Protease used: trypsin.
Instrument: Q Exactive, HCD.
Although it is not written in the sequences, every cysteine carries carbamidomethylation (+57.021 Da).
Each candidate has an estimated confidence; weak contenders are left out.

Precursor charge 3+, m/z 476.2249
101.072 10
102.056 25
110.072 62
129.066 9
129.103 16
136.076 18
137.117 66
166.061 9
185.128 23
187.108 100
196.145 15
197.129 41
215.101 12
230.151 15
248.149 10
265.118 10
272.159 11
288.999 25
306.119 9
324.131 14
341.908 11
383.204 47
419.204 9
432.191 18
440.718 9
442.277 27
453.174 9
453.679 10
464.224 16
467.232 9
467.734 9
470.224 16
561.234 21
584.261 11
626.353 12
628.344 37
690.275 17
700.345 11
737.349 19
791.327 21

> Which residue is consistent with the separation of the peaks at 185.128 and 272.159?
Measured gap 87.031 versus residue mass 87.032: a match to serine (S).

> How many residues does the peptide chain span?
It contains 11 residues.

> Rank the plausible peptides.
QLEEK[+8.0142]TEECSR[+10.0083], probability 99%

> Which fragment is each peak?
101.072 a1
102.056 Imm-E
185.128 y1
272.159 y2
432.191 y3
464.224 y7++
470.224 precursor-H2O+++
561.234 y4
584.261 y9-H2O++
690.275 y5
791.327 y6

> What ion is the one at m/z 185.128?
m/z 185.128 is due to y1, that is, the last residue (R), charge 1+.

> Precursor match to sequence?
By calculation the m/z is 476.2248, which means an error of +0.3 ppm.

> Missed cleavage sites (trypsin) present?
No missed sites.

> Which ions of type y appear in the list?
y1, y2, y3, y4, y5, y6 and y7.